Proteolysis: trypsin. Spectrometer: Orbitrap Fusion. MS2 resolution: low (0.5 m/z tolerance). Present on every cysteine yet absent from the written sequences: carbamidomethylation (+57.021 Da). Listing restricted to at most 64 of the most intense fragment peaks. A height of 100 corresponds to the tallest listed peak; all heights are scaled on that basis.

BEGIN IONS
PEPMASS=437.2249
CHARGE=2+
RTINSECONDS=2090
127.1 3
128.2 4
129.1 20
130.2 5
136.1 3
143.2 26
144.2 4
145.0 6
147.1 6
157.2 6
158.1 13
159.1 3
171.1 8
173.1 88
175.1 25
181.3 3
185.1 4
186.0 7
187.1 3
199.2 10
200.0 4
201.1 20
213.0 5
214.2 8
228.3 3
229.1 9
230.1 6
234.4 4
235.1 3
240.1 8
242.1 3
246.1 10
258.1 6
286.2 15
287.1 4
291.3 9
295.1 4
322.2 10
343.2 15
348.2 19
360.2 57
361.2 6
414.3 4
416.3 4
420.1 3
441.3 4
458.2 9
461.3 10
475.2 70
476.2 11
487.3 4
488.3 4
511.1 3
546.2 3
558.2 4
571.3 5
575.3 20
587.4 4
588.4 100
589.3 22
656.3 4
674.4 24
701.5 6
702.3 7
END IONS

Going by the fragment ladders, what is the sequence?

Neutral precursor mass: 872.435 Da, from m/z 437.2249 at charge 2+.

Beginning at water plus a proton (19.018), read the y ions from the C-terminus:
y1 175.1: +156.1 = R
y2 246.1: +71.0 = A
y3 360.2: +114.1 = N
y4 475.2: +115.0 = D
y5 588.4: +113.2 = L/I
y6 701.5: +113.1 = L/I
Last y -> MH+ (whole peptide): 171.9 = maybe A + T, or D + G; order not shown

b-ion series, N-terminus onward, starting at 1.007 (a proton):
b2 173.1: +172.1 = maybe A + T, or D + G; order not shown
b3 286.2: +113.1 = L/I

Reading, N- to C-terminus: [gap 172.1]LLDNAR (unresolved stretches are given as masses). L is written for L/I.

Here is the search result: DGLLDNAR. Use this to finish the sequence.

172.1 Da is DG, whose residues add up to 172.048.
The peptide's calculated mass is 872.435 Da.

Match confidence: confident, 99%
Interpreted peaks: {"a2": 145.0, "y1-H2O": 157.2, "y1-NH3": 158.1, "b2": 173.1, "y1": 175.1, "y2-NH3 or y4-H2O^2": 229.1, "y2": 246.1, "a3": 258.1, "b3": 286.2, "y3": 360.2, "y3 isotope": 361.2, "y4-NH3": 458.2, "y4": 475.2, "y4 isotope": 476.2, "y5-NH3": 571.3, "y5": 588.4, "y5 isotope": 589.3, "y6": 701.5}